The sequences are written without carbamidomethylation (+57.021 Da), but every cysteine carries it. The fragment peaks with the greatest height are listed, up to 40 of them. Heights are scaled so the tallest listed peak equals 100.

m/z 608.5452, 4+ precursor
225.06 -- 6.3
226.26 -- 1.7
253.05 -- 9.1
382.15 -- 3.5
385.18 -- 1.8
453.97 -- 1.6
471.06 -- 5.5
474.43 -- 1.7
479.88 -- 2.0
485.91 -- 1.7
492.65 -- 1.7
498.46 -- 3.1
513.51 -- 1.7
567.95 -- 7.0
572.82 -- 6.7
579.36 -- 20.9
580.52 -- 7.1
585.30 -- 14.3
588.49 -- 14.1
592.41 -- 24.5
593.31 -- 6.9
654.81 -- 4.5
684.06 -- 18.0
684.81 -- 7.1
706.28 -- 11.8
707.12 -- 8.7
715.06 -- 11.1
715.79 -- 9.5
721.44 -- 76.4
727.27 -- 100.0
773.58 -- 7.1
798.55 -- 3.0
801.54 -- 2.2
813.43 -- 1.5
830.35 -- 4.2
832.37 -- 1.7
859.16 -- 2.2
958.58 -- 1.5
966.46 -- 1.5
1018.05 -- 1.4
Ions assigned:
mz,ion
585.30,y5+
830.35,y7+ +NM
479.88,y8++ +Q
579.36,y15+++
684.06,y18+++ +GEE
727.27,y19+++ +E
253.05,b2+ +(+26)-LL
382.15,b3+ +E
801.54,b14++
654.81,b12-H2O++
225.06,a2+
Proposed peptides:
- (+26)-LLEGEESRLESGM(ox)QNMSIHTK	very likely, 85%
Modifications: an acetaldehyde adduct on the N-terminus and oxidation on M13
Intensity explained: 44%
Cleavages seen: 6 of 20
From protein: Keratin, type II cytoskeletal 8 (KRT8, P05787)
Species: Homo sapiens
Measured neutral mass: 2430.152 Da
Order not shown by the fragments: L1-L2, G4-E6, S7-M13, N15-M16, S17-K21

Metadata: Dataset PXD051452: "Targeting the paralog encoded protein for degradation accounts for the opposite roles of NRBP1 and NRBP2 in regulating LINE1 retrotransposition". organism=Homo sapiens. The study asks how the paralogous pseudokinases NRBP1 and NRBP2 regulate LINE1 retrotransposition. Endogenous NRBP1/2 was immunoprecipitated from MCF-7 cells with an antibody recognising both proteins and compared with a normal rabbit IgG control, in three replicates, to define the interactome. Cleavage enzyme: trypsin. Fragment masses are of low resolution, good to about 0.5 m/z.